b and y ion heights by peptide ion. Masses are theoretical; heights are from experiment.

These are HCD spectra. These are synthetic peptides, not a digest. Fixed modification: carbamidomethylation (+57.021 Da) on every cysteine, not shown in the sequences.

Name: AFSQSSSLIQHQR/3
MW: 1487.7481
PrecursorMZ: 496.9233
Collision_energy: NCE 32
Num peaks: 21
175.119 220 y(1)
219.113 569 b(2)
220.622 30 y(3)^2+
284.651 20 y(4)^2+
303.178 340 y(2)
306.145 80 b(3)
341.193 90 y(5)^2+
397.735 100 y(6)^2+
440.236 619 y(3)
441.251 260 y(7)^2+
484.767 280 y(8)^2+
528.283 779 y(9)^2+
568.295 999 y(4)
592.313 140 y(10)^2+
635.829 889 y(11)^2+
681.379 569 y(5)
709.363 50 y(12)^2+
794.463 230 y(6)
881.495 270 y(7)
968.527 260 y(8)
1055.559 549 y(9)

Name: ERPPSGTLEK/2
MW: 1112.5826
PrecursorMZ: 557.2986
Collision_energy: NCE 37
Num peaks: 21
147.113 984 y(1)
276.155 420 y(2)
286.151 652 b(2)
363.182 130 b(7)^2+
366.200 29 y(7)^2+
383.204 29 b(3)
389.239 130 y(3)
414.727 203 y(8)^2+
419.725 43 b(8)^2+
484.246 43 b(9)^2+
490.287 14 y(4)
492.777 203 y(9)^2+
547.309 58 y(5)
567.289 101 b(5)
624.310 275 b(6)
634.341 58 y(6)
725.358 999 b(7)
731.393 203 y(7)
828.446 680 y(8)
838.442 840 b(8)
967.484 724 b(9)

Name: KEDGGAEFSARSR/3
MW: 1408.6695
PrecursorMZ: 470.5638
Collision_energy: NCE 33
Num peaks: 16
175.119 60 y(1)
258.145 40 b(2)
262.151 30 y(2)
288.664 10 y(5)^2+
362.198 220 y(6)^2+
373.172 30 b(3)
426.720 30 y(7)^2+
462.238 40 y(8)^2+
490.749 60 y(9)^2+
519.260 859 y(10)^2+
558.252 10 b(6)
576.321 20 y(5)
576.773 899 y(11)^2+
641.295 999 y(12)^2+
687.294 20 b(7)
723.390 10 y(6)

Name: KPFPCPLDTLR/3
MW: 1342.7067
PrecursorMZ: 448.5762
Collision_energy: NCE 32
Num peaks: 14
175.119 240 y(1)
226.155 270 b(2)
288.203 70 y(2)
315.657 60 b(5)^2+
357.711 130 y(6)^2+
364.183 20 b(6)^2+
373.223 250 b(3)
389.251 390 y(3)
470.276 150 b(4)
504.278 999 y(4)
617.362 250 y(5)
630.307 699 b(5)
714.414 480 y(6)
874.445 20 y(7)